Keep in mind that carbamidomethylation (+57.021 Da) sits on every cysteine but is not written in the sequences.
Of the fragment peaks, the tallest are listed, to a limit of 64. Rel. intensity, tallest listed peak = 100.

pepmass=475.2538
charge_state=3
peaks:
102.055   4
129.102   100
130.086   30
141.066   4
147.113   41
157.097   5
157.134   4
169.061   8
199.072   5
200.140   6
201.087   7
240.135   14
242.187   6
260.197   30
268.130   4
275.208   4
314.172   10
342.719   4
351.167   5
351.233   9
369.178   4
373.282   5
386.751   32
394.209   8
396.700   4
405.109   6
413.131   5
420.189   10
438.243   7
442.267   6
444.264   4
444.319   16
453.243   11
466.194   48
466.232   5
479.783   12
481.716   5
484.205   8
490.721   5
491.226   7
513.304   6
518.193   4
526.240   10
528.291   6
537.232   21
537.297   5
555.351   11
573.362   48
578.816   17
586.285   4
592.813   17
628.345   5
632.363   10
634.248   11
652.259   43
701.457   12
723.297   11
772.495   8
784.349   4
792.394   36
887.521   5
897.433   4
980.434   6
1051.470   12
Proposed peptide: SYN[Deamidated]ELNKEAILK picked at isotope +1
Chance of being right: 0.55
Could also be: SYNELN[Deamidated]KEAILK picked at isotope +1 (prob. 0.30); SYN[Deamidated]ELN[Deamidated]KEAILK (prob. 0.05)
The extra dalton could be deamidation or an isotope peak.
Observed mass: 1422.740 Da (M+1 peak)
Assigned peaks under the best match: 129.10 (y1-H2O), 573.36 (y5), 147.11 (y1), 260.20 (y2), 130.09 (y1-NH3), 444.32 (y4), 701.46 (y6), 555.35 (y5-H2O), 314.17 (int. EAI), 351.23 (y6²⁺), 242.19 (y2-H2O), 442.27 (int. KEAI), 373.28 (y3), 342.72 (y6-NH3²⁺), 102.06 (immonium E)

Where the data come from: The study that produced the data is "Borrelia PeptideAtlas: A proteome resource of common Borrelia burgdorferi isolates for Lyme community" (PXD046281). The sample is from Borreliella burgdorferi. Sample conditions: run type: fraction series; strain: B31-5A4; extract: total proteome, high pH reversed-phase fractionation; fraction: fraction 7.